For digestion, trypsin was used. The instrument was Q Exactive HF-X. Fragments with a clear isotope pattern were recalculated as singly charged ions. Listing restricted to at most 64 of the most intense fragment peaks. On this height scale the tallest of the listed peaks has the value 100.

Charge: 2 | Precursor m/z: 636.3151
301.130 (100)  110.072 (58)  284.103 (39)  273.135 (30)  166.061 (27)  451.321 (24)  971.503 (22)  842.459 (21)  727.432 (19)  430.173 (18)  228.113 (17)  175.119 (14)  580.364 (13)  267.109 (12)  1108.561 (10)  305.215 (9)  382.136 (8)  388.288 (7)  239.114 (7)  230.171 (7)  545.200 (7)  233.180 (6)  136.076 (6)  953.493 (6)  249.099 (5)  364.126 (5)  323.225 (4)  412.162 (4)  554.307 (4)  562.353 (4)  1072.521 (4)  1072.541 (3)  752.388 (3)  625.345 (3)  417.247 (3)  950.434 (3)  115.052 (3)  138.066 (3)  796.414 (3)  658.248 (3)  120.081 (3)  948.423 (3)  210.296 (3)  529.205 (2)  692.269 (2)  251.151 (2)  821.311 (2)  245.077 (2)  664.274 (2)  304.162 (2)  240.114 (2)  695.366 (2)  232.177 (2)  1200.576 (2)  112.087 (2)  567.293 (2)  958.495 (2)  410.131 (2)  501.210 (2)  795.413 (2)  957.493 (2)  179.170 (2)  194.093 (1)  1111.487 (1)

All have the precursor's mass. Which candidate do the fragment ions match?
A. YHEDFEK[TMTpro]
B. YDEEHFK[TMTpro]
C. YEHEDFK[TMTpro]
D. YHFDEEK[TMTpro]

A, namely YHEDFEK[TMTpro].

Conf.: 0.99
Annotation:
110.072	Imm-H
120.081	Imm-F
136.076	Imm-Y
239.114	internal HE-28
245.077	internal ED
249.099	internal HE-18
267.109	internal HE
273.135	a2
301.130	b2
305.215	tag ion
364.126	internal HED-18
382.136	internal HED
412.162	b3-18
430.173	b3
451.321	y1
529.205	internal HEDF
545.200	b4
562.353	y2-18
580.364	y2
664.274	a5
692.269	b5
727.432	y3
821.311	b6
842.459	y4
953.493	y5-18
971.503	y5
1108.561	y6